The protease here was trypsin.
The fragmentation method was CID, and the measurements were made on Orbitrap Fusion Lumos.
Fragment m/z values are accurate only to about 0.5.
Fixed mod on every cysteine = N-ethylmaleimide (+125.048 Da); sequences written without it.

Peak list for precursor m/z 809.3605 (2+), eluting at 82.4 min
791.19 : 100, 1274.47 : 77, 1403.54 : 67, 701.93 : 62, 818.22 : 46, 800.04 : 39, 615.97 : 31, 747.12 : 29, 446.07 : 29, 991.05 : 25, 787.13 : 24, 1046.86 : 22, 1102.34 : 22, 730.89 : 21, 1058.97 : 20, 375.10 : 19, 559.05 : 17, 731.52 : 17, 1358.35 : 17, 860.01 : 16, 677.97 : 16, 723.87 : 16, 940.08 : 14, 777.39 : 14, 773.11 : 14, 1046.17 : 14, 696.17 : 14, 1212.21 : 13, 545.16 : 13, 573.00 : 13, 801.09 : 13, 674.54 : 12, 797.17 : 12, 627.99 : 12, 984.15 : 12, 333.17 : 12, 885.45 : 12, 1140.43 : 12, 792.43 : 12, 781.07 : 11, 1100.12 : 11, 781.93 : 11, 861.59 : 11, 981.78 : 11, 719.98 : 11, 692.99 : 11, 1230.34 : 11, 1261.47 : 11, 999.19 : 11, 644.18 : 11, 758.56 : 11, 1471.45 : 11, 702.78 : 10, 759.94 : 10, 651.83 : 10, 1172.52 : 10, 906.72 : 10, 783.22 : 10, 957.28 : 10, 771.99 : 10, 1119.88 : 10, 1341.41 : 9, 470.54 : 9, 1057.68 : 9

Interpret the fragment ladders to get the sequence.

The neutral mass of the precursor (m/z 809.3605, 2+) is 1616.706 Da.

y series, C-terminal end first, starting from the mass of water plus a proton (19.018):
y 375.10: +356.08 = tentatively C(+125.05) + K/Q, order unknown
y 446.07: +70.97 = A
y 559.05: +112.98 = L/I
y 818.22: +259.17 = tentatively K/Q + M, order unknown
y 1046.17: +227.95 = C(+125.05)
y 1274.47: +228.30 = C(+125.05)
y 1403.54: +129.07 = E
From the last y ion to the whole peptide (MH+): 214.17 = tentatively D + V, or L/I + T, order unknown

b fragments, read from the N-terminus, starting with one proton (1.007):
b 1358.35: +1357.34 = a stretch that the mass alone does not identify
b 1471.45: +113.10 = L/I
Taking water and the last b ion from MH+ leaves 128.25 = K/Q

The complement of y 375.10 lies 114.73 from b 1358.35: D

Reading, N- to C-terminus: <gap 214.17>ECC<gap 259.17>LADL(K/Q) (unresolved stretches are given as masses). Leu and Ile weigh the same, so both are written L.

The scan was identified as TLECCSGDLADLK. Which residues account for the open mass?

214.17 Da is TL, whose residues add up to 214.132.
259.17 Da is SGD, whose residues add up to 259.080.
Calculated mass 1616.706 Da; observed 1616.706 Da.

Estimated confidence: secure, 99%
Ion assignments:
| m/z | ion |
|---|---|
| 375.10 | y3 |
| 446.07 | y4 |
| 559.05 | y5 |
| 701.93 | y11++ |
| 818.22 | y8 |
| 1046.17 | y9 |
| 1274.47 | y10 |
| 1358.35 | b11 |
| 1403.54 | y11 |
| 1471.45 | b12 |